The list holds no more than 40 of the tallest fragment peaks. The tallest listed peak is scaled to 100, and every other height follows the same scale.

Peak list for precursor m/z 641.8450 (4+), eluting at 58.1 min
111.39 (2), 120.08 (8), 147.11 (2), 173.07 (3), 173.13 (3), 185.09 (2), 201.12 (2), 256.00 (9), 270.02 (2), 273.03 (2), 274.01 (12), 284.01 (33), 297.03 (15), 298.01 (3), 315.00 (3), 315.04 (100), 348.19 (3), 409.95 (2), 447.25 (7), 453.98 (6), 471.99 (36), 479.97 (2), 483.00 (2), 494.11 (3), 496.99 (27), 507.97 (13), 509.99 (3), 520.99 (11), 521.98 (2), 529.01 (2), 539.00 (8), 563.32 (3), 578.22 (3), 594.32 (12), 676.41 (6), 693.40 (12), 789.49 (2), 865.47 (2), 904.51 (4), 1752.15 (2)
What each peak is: F immonium at 120.08 | y1 at 147.11 | b2 at 185.09 | y3 at 348.19 | y4 at 447.25 | b5 at 578.22 | y5 at 594.32 | y6 at 693.40
Best match: PSFMDLPKSHFISALTVVFVNSK [very likely]
Calculated monoisotopic mass: 2563.3509 Da
Precursor mass error: +0.0 ppm
Share of listed intensity explained: 13%
From protein: F-box/LRR-repeat protein 3 (FBXL3, Q9UKT7)
Residues: 150-172
Order not shown by the fragments: P1-S2, F3-D5, L6-V17, N21-S22

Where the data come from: Organism of origin: Homo sapiens. Protease for the digest: trypsin. The fragments were produced by HCD.